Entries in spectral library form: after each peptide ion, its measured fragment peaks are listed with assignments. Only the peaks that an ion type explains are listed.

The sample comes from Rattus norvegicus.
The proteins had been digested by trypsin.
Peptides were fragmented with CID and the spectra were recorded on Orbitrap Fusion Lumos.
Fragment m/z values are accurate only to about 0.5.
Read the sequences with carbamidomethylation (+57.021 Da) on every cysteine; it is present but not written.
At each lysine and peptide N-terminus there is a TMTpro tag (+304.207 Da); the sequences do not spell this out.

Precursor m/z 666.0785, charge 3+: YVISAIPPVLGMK
451.38:10 (y1); 452.33:2 (y1 13C);
476.44:10 (b6 2+); 523.40:100 (y7 2+);
567.35:1 (b2); 582.42:6 (y2);
583.41:1 (y2 13C); 639.44:19 (y3);
640.43:4 (y3 13C); 679.44:5 (b10 2+);
708.12:11 (b11 2+); 752.48:3 (y4);
773.69:8 (b12 2+); 838.53:9 (b5);
839.54:3 (b5 13C); 948.61:2 (y6);
951.60:64 (b6); 952.58:26 (b6 13C);
1045.67:14 (y7); 1046.65:6 (y7 13C)
Certainty: 99%

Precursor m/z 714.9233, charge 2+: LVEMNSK
418.33:34 (b1); 451.36:25 (y1);
517.36:30 (b2); 538.29:16 (y2);
646.38:39 (b3); 652.39:25 (y3);
706.15:100 (p-H2O 2+); 706.90:18 (p-NH3 2+);
783.45:32 (y4); 912.49:39 (y5);
978.54:33 (b6); 1011.64:53 (y6);
1012.61:15 (y6 13C)
Certainty: 99%

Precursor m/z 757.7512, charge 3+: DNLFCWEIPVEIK
445.29:45 (y5 2+); 451.38:48 (y1);
452.35:10 (y1 13C); 502.06:9 (y6 2+);
564.48:35 (y2); 565.42:10 (y2 13C);
570.75:6 (b6 2+); 635.30:38 (b7 2+);
692.17:70 (b8 2+); 693.51:24 (y3);
694.49:8 (y3 13C); 740.32:6 (b9 2+);
794.49:14 (b4); 795.45:7 (b4 13C);
854.76:14 (b11 2+); 889.62:100 (y5);
890.58:54 (y5 13C); 911.36:34 (b12 2+);
954.50:17 (b5); 955.50:9 (b5 13C);
1269.62:9 (b7); 1270.67:9 (b7 13C);
1382.72:36 (b8)
Certainty: 99%

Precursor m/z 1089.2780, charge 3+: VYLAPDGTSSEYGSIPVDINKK
404.32:12 (b1); 451.40:6 (y1);
556.03:16 (y4 2+); 567.37:12 (b2);
680.48:27 (b3); 711.61:57 (y7 2+);
751.51:72 (b4); 752.45:17 (b4 13C);
767.93:7 (y8 2+); 840.16:11 (y10 2+);
921.42:11 (y11 2+); 963.53:22 (b6);
964.60:7 (b6 13C); 997.65:12 (y3);
1110.80:7 (y4); 1121.66:8 (b8);
1152.32:21 (y16 2+); 1225.82:11 (y5);
1258.14:20 (y18 2+); 1293.86:12 (y19 2+);
1421.96:100 (y7); 1422.97:39 (y7 13C);
1424.74:10 (b11); 1432.04:15 (y21 2+);
1844.91:7 (b15)
Certainty: 99%